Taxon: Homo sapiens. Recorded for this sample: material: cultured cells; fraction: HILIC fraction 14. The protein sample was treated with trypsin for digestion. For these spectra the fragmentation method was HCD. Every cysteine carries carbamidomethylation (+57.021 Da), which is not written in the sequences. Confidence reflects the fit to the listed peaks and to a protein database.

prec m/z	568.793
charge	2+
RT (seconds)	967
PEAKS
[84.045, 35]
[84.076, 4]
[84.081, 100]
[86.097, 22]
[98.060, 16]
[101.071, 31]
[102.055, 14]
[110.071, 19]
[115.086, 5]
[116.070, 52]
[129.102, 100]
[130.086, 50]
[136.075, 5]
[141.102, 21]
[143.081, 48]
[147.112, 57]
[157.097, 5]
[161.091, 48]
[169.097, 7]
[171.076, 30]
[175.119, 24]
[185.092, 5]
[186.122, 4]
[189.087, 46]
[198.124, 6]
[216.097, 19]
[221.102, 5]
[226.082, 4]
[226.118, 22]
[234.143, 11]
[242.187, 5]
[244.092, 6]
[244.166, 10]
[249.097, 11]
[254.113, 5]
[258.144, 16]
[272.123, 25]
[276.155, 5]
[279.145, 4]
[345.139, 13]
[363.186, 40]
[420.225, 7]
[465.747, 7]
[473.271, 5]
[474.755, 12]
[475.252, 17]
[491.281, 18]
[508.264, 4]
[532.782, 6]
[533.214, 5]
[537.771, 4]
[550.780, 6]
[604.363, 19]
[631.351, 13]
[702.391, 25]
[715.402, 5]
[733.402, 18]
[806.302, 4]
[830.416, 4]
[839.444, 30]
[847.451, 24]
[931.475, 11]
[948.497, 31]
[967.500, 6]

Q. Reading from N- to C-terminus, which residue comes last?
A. K, that is, lysine.

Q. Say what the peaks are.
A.
147.112 → y1 +K
276.155 → y2 +E
363.186 → y3 +S
491.281 → y4 +K
604.363 → y5 +L
733.402 → y6 +E
847.451 → y7 +N
948.497 → y8 +T
474.755 → y8++
189.087 → b2 +ST
533.214 → b5 +TNE
129.102 → y1-H2O
130.086 → y1-NH3
258.144 → y2-H2O
473.271 → y4-H2O
715.402 → y6-H2O
830.416 → y7-NH3
931.475 → y8-NH3
465.747 → y8-H2O++
171.076 → b2-H2O
272.123 → b3-H2O
161.091 → a2
216.097 → internal TN
226.082 → internal NE-H2O
242.187 → internal LK
244.092 → internal NE
345.139 → internal TNE
84.045 → imm. E-H2O
84.081 → imm. K-NH3
86.097 → imm. L/I
102.055 → imm. E

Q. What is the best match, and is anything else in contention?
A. STTNELKSEK, 0.99

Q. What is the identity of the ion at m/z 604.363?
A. The signal at m/z 604.363 is annotated y5: the last 5 residues (LKSEK), charge 1+.

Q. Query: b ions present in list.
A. b2 and b5.